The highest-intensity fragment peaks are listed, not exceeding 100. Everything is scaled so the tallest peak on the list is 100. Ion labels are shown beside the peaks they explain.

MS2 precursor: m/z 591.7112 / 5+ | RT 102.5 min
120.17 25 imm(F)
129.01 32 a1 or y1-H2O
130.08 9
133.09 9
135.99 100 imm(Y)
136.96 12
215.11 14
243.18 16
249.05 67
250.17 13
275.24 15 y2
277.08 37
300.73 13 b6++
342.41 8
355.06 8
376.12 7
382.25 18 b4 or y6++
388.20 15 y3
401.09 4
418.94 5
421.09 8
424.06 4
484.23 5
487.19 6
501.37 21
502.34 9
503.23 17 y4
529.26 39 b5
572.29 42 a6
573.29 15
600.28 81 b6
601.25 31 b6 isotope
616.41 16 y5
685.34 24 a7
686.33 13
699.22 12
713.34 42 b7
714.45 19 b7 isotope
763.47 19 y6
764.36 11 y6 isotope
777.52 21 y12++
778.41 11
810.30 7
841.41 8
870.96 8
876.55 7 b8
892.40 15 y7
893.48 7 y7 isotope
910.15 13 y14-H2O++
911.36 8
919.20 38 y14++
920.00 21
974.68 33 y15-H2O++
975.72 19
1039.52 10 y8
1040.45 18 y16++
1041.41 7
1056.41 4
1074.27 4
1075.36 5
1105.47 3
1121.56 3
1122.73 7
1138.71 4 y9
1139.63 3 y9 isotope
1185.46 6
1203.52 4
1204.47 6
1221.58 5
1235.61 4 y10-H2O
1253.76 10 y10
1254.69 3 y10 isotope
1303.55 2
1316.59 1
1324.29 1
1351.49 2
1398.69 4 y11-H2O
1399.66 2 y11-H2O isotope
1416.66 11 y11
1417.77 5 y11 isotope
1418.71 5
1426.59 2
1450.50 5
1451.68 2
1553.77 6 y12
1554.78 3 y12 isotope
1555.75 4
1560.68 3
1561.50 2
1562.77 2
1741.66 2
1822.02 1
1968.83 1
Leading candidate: RPGAFAIYLEPWHYDVFEFLDLKK (near certain, 99%)
Modified residues: none | Chemical formula: C145H204N32O35 | Precursor mass error: +1.0 ppm | Backbone bonds with an ion: 16 of 23 | Measured neutral mass: 2953.520 Da

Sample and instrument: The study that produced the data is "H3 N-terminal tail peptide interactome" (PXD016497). Material from Xenopus laevis was analysed. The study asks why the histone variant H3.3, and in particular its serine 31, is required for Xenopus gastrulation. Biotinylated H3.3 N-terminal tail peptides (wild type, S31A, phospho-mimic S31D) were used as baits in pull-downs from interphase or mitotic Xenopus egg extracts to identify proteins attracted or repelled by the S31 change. Experimental condition: material: egg extract; extract: biotinylated H3.3 N-terminal tail peptide pull-down, streptavidin beads. The proteins underwent trypsin digestion. MS2 spectra: HCD, acquired on Orbitrap Fusion. Low-resolution MS/MS; allow 0.5 m/z on fragment masses.